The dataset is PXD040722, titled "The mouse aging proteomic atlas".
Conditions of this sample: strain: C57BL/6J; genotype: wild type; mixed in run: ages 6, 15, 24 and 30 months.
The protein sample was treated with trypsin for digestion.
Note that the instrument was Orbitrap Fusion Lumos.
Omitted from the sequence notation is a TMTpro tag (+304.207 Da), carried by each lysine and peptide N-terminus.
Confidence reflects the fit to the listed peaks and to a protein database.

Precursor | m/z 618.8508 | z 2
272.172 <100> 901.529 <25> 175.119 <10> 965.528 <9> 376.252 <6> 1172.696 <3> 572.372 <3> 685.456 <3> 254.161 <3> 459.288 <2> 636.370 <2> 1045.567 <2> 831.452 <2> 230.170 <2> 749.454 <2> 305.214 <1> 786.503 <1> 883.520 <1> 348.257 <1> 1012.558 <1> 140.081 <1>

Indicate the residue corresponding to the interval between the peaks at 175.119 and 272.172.
The spacing of 97.053 matches proline (P), whose residue mass is 97.053.

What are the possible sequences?
AM[+15.9949]LLTDPR
Confidence: 0.99

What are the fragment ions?
- y1, 175.119
- y2-H2O, 254.161
- y2, 272.172
- tag ion, 305.214
- a1, 348.257
- b1, 376.252
- b2-CH4SO, 459.288
- b3-CH4SO, 572.372
- b3, 636.370
- b4-CH4SO, 685.456
- b4, 749.454
- b5-CH4SO, 786.503
- b6-CH4SO, 901.529
- b6, 965.528

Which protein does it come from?
Flavin-containing monooxygenase 1 (Fmo1, P50285), residues 451 to 458.

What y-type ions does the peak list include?
y1 and y2.